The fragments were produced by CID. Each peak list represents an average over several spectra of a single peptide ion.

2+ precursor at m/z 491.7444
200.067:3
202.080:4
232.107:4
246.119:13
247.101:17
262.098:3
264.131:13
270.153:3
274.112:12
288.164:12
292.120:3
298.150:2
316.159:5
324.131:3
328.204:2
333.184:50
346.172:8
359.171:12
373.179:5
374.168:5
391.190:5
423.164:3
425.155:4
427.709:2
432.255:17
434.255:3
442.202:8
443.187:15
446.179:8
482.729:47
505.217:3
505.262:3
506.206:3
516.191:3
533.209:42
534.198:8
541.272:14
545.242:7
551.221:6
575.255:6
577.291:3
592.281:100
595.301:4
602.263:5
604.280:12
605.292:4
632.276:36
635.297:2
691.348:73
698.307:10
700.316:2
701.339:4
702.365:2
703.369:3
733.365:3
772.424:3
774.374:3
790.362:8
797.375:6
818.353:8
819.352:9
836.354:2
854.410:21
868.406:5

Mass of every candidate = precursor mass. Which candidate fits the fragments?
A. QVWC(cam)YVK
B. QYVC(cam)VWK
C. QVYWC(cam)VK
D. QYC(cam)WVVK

Option B. Number of matched b and y ions: 3 for A, 11 for B, 6 for C and 6 for D.

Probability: 0.99
Peak annotations: 264.131 -> a2, 274.112 -> b2-H2O, 292.120 -> b2, 316.159 -> y2-NH3, 333.184 -> y2, 346.172 -> y5^2, 359.171 -> internal VC(cam)V, 373.179 -> b3-H2O, 374.168 -> b3-NH3, 391.190 -> b3, 423.164 -> internal YVC(cam), 427.709 -> y6^2, 432.255 -> y3, 446.179 -> internal C(cam)VW, 482.729 -> prec-H2O^2, 533.209 -> b4-H2O, 534.198 -> b4-NH3, 545.242 -> internal VC(cam)VW, 551.221 -> b4, 575.255 -> y4-NH3, 592.281 -> y4, 632.276 -> b5-H2O, 691.348 -> y5, 818.353 -> b6-H2O, 819.352 -> b6-NH3, 836.354 -> b6, 854.410 -> y6